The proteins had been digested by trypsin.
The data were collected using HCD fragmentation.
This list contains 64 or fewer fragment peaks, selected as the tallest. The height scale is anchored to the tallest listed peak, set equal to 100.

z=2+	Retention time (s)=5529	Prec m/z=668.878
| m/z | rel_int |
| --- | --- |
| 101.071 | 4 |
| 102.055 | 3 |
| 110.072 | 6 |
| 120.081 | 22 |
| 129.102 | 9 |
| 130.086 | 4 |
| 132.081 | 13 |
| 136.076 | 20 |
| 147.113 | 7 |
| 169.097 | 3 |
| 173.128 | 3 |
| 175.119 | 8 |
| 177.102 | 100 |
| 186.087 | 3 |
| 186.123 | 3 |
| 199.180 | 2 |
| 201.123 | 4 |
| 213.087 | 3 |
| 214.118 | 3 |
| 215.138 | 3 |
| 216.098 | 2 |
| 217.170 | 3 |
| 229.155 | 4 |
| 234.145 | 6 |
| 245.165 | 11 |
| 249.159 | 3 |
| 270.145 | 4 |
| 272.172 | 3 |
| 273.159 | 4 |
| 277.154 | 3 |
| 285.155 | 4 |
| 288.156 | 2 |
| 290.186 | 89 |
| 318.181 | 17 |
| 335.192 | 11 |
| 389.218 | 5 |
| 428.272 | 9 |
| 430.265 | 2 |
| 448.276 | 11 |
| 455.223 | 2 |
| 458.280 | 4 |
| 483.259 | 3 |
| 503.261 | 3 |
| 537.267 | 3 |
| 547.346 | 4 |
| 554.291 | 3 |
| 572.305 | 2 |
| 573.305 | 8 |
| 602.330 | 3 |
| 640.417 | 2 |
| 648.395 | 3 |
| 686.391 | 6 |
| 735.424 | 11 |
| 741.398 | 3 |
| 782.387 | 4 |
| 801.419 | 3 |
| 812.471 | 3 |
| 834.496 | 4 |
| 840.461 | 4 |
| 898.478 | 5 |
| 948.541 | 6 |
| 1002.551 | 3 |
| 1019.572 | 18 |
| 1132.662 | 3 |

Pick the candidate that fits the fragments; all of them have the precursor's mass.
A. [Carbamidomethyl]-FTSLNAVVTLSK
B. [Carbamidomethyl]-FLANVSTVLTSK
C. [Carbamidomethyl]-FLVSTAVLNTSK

Choose B, [Carbamidomethyl]-FLANVSTVLTSK.

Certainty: 0.85
Peak assignments:
mz,ion
120.081,imm(F)
129.102,y1-18
130.086,y1-17
147.113,y1
173.128,int TV-28
177.102,a1
186.087,int AN
186.123,int NV-28
201.123,int TV
214.118,int NV
215.138,int LT
234.145,y2
270.145,int VST-18
285.155,int ANV
288.156,int VST
290.186,a2
318.181,b2
335.192,y3
389.218,b3
430.265,y4-18
448.276,y4
503.261,b4
547.346,y5
602.330,b5
648.395,y6
735.424,y7
834.496,y8
948.541,y9
1019.572,y10
1132.662,y11